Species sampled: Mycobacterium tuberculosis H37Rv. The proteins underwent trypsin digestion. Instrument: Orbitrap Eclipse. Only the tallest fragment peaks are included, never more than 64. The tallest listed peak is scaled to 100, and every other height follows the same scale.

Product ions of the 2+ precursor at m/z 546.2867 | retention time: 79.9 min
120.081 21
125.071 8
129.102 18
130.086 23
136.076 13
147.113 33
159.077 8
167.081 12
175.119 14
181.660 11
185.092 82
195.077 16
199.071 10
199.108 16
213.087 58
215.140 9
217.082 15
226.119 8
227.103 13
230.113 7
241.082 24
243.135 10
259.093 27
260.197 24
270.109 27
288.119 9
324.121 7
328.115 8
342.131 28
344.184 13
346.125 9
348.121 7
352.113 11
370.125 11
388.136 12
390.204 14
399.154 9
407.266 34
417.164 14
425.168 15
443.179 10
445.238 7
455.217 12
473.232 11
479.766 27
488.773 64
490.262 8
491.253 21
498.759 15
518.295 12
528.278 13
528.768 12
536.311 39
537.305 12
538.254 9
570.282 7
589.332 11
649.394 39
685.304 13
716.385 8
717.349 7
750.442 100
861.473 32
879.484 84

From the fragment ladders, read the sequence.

The neutral mass calculated from the precursor m/z 546.2867 and charge 2+ is 1090.559 Da.

y series, C-terminal residue first, counted from water plus a proton (19.018):
y1 147.113: +128.095 = K
y2 260.197: +113.084 = L/I
y3 407.266: +147.069 = F
y4 536.311: +129.045 = E
y5 649.394: +113.083 = L/I
y6 750.442: +101.048 = T
y7 879.484: +129.042 = E
End of the y ladder to MH+: 212.08 = perhaps D + P (order unknown)

Take a proton (1.007) as the start and read the b series from the N-terminus:
b2 213.087: +212.080 = perhaps D + P (order unknown)
b3 342.131: +129.044 = E
b4 443.179: +101.048 = T
b6 685.304: +242.125 = perhaps E + L/I, or K + N (order unknown)
Last b ion to MH+ minus water: 388.25 = residues not identified by this step

Reading, N- to C-terminus: <gap 212.080>ETLEFLK (unresolved stretches are given as masses). L = Leu or Ile.

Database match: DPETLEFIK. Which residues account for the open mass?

DP weighs 212.080, for the gap of 212.080.
Calculated mass 1090.555 Da; observed 1090.559 Da.

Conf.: very high
Annotation: 750.442: y6 | 879.484: y7 | 185.092: a2 | 488.773: y8^2+ | 213.087: b2 | 649.394: y5 | 536.311: y4 | 407.266: y3 | 147.113: y1 | 861.473: y7-H2O | 342.131: b3 | 479.766: y8-H2O^2+ | 260.197: y2 | 130.086: y1-NH3 | 491.253: TLEF internal | 120.081: F immonium | 129.102: y1-H2O | 195.077: b2-H2O | 199.108: PE-CO internal | 425.168: b4-H2O | 390.204: LEF internal | 685.304: b6 | 344.184: ETL internal | 227.103: PE internal | 518.295: y4-H2O | 443.179: b4 | 243.135: LE internal | 215.140: TL internal | 538.254: b5-H2O | 570.282: PETLE internal | 324.121: b3-H2O | 717.349: PETLEF internal